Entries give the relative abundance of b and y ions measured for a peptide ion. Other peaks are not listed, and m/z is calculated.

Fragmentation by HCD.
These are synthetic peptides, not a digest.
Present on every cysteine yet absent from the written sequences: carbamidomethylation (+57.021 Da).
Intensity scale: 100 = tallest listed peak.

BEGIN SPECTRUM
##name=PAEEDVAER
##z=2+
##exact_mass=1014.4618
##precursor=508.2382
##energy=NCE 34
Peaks
169.097 ; intensité 45 b2+
175.119 ; intensité 21 y1+
298.140 ; intensité 18 b3+
304.162 ; intensité 3 y2+
375.199 ; intensité 12 y3+
427.182 ; intensité 8 b4+
474.267 ; intensité 25 y4+
542.209 ; intensité 9 b5+
589.294 ; intensité 27 y5+
712.315 ; intensité 3 b7+
718.337 ; intensité 41 y6+
847.379 ; intensité 100 y7+
918.416 ; intensité 90 y8+
END SPECTRUM

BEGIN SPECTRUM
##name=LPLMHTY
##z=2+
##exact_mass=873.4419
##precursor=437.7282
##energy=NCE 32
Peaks
182.081 ; intensité 40 y1+
211.144 ; intensité 42 b2+
283.129 ; intensité 29 y2+
381.186 ; intensité 100 y6++
420.188 ; intensité 59 y3+
551.228 ; intensité 44 y4+
664.312 ; intensité 58 y5+
761.365 ; intensité 45 y6+
END SPECTRUM

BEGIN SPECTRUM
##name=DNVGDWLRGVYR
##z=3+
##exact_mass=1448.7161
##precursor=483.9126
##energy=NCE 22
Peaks
230.077 ; intensité 29 b2+
325.690 ; intensité 3 y5++
329.146 ; intensité 5 b3+
382.232 ; intensité 3 y6++
475.272 ; intensité 13 y7++
494.272 ; intensité 2 y4+
532.785 ; intensité 20 y8++
561.296 ; intensité 100 y9++
610.830 ; intensité 46 y10++
END SPECTRUM

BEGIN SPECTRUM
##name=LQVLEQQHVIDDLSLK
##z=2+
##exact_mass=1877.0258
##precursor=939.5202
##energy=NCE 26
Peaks
242.150 ; intensité 100 b2+
260.197 ; intensité 25 y2+
341.218 ; intensité 100 b3+
347.229 ; intensité 50 y3+
460.313 ; intensité 75 y4+
575.340 ; intensité 75 y5+
583.345 ; intensité 25 b5+
690.367 ; intensité 50 y6+
769.415 ; intensité 75 y13++
803.451 ; intensité 75 y7+
818.949 ; intensité 100 y14++
839.462 ; intensité 25 b7+
902.519 ; intensité 50 y8+
976.521 ; intensité 50 b8+
1039.578 ; intensité 75 y9+
1075.589 ; intensité 50 b9+
1167.637 ; intensité 25 y10+
1295.695 ; intensité 50 y11+
1303.700 ; intensité 50 b11+
1418.727 ; intensité 25 b12+
1424.738 ; intensité 50 y12+
END SPECTRUM